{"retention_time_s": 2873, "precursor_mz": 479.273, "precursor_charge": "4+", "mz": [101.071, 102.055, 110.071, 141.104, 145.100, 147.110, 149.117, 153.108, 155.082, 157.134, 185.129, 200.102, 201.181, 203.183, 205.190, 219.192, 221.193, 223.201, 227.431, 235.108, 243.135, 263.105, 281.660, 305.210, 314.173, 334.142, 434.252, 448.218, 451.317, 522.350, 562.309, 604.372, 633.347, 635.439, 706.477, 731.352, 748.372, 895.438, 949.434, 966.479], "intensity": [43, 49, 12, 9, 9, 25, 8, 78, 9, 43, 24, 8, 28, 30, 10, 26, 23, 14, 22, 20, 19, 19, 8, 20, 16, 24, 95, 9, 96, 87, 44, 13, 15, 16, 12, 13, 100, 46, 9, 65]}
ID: (itraq8)-EQADFAIEALAK(itraq8) (tentative) or (itraq8)-EQADFALEALAK(itraq8) (tentative)
Mass alone cannot separate the I and L versions.
Peaks accounted for (top candidate): 748.372 b4, 451.317 y1, 434.252 b1, 522.350 y2, 966.479 b6, 102.055 Imm-E, 895.438 b5, 562.309 b2, 101.071 Imm-Q, 305.210 tag ion, 635.439 y3, 633.347 b3, 731.352 b4-NH3, 706.477 y4, 200.102 QA internal

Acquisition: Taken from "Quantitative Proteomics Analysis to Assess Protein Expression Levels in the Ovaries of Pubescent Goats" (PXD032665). The sample was taken from Capra hircus. The digestion used trypsin. The measurements were made on Q Exactive HF.